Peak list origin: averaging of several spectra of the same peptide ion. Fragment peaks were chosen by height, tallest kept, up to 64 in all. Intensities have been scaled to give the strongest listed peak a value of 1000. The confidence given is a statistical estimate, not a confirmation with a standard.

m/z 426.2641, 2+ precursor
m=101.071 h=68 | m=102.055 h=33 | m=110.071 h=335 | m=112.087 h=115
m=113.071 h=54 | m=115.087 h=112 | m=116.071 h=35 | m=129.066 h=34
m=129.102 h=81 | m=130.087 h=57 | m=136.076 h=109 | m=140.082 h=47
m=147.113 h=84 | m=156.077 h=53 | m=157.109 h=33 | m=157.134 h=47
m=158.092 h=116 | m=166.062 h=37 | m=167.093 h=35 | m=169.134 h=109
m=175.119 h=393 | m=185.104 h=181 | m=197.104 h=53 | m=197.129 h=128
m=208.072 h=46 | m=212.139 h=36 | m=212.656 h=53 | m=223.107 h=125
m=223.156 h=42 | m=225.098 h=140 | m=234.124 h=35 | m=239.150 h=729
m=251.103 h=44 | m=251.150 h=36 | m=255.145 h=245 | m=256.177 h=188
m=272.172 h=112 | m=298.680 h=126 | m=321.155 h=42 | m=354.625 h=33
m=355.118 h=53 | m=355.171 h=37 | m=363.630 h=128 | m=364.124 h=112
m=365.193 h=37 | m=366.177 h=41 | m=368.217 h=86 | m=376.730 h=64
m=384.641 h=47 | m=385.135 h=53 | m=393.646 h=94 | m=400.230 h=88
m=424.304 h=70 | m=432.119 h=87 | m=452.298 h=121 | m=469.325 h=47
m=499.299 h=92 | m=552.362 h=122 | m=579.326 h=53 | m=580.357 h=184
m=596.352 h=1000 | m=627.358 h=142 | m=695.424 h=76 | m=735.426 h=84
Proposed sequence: VRPVQPR
Conf.: almost certain, 99%
Modifications: none; Formula: C37H66N14O9; Theoretical neutral mass: 850.5137 Da; Source protein: Ribonuclease E (rne, P21513); Position in protein: 713-719
Peak labels: 101.071 = imm. Q, 112.087 = imm. R-NH3, 157.109 = y1-H2O, 158.092 = y1-NH3, 169.134 = int PV-CO, 175.119 = y1, 197.129 = int PV, 239.150 = b2-NH3, 255.145 = y2-NH3, 256.177 = b2, 272.172 = y2, 298.680 = y5^2, 368.217 = y6-NH3^2, 376.730 = y6^2, 400.230 = y3, 424.304 = a4, 452.298 = b4, 499.299 = y4, 552.362 = a5, 579.326 = y5-NH3, 580.357 = b5, 596.352 = y5, 735.426 = y6-NH3

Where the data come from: Material from Escherichia coli was analysed. Fragmented by HCD.